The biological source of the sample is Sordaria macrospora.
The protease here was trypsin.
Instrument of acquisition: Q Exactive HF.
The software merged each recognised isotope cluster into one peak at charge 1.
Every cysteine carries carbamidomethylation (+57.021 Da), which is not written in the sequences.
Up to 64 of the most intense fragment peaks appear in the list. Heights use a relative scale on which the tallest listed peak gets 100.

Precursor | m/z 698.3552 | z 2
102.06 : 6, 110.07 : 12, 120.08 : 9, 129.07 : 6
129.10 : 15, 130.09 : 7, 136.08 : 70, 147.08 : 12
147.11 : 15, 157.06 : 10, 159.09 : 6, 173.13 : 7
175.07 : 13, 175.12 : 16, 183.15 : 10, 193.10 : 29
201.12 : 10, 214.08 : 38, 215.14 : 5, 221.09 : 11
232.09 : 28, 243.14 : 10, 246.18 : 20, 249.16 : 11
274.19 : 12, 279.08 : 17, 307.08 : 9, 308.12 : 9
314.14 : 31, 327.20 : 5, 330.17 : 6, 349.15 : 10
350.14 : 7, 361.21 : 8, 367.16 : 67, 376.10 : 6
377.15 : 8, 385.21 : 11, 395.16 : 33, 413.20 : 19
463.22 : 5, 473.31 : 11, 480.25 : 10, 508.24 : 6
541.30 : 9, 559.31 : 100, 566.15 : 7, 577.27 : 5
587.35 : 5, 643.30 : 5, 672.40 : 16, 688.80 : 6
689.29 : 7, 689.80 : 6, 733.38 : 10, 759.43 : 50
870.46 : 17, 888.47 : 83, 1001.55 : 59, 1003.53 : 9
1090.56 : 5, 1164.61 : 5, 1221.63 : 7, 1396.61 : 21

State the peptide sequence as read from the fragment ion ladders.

The neutral mass is 1394.696 Da for the 2+ precursor at m/z 698.3552.

The y-ion series, read from the C-terminus, with a start of 19.018 (water plus a proton):
y1 147.11: +128.09 = K
y2 246.18: +99.07 = V
y3 361.21: +115.03 = D
y5 559.31: +198.10 = maybe P + T; order not shown
y6 672.40: +113.09 = L/I
y7 759.43: +87.03 = S
y8 888.47: +129.04 = E
y9 1001.55: +113.08 = L/I
y10 1164.61: +163.06 = Y
y11 1221.63: +57.02 = G
Taking the last y ion from MH+ leaves 174.07 = a mass that would fit S + S

From a start of one proton (1.007), the b ions read from the N-terminal end:
b2 175.07: +174.06 = a mass that would fit S + S
b3 232.09: +57.02 = G
b4 395.16: +163.07 = Y
b5 508.24: +113.08 = L/I

Putting the steps together: <gap 174.06>GYLESL<gap 198.10>DVK. This is not a full sequence. L is written for L/I.

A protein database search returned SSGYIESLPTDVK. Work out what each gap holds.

174.06 Da is SS, whose residues add up to 174.064.
198.10 Da is PT, whose residues add up to 198.100.
Its calculated mass is 1394.693 Da, and the precursor gives 1394.696.

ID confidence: 0.99
Annotation: imm E at 102.06, y1-H2O at 129.10, y1-NH3 at 130.09, imm Y at 136.08, a2 at 147.08, y1 at 147.11, b2-H2O at 157.06, internal-SL-CO at 173.13, b2 at 175.07, internal-GY-CO at 193.10, internal-SL at 201.12, b3-H2O at 214.08, internal-IE-CO at 215.14, internal-GY at 221.09, b3 at 232.09, internal-IE at 243.14, y2 at 246.18, internal-SGY at 308.12, internal-PTD at 314.14, internal-IES at 330.17, y3 at 361.21, a4 at 367.16, b4-H2O at 377.15, b4 at 395.16, internal-PTDV at 413.20, internal-GYIE at 463.22, a5 at 480.25, b5 at 508.24, y5-H2O at 541.30, y5 at 559.31, y6 at 672.40, y7 at 759.43, y8-H2O at 870.46, y8 at 888.47, y9 at 1001.55, y10 at 1164.61, y11 at 1221.63